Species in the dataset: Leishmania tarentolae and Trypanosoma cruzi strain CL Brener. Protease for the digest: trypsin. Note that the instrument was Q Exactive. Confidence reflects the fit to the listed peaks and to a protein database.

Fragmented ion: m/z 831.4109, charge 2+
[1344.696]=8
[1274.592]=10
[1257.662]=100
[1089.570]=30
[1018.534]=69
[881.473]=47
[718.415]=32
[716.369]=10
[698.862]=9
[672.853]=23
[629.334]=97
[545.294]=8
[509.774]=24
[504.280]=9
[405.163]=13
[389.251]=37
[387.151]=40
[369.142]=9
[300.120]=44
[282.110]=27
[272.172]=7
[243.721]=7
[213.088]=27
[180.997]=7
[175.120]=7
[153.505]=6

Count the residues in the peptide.
Length: 15 residues.

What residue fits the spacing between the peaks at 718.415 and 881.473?
The match is tyrosine (Y): gap 163.058, residue mass 163.063.

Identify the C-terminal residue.
R (arginine).

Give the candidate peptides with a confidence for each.
[Acetyl]-STSSPAAHYTIDTLR, 99%

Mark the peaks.
ion	m/z
y1	175.12
y3	389.25
y4	504.28
y6	718.42
y7	881.47
y8	1018.53
y8^2	509.77
y9	1089.57
y9^2	545.29
y11	1257.66
y11^2	629.33
y12	1344.70
y12^2	672.85
y13^2	716.37
b4	405.16
b2-H2O	213.09
b3-H2O	300.12
b4-H2O	387.15

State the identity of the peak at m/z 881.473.
The peak at m/z 881.473 is the ion y7, which here means the last 7 residues (YTIDTLR), charge 1+.

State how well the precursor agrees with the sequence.
Theoretical m/z = 831.4101, thus error = +1.0 ppm.

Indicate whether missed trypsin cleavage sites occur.
There are none.

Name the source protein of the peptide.
Uncharacterized protein (Tc00.1047053510529.10, Q4CW82, Trypanosoma cruzi), residues 2 to 16.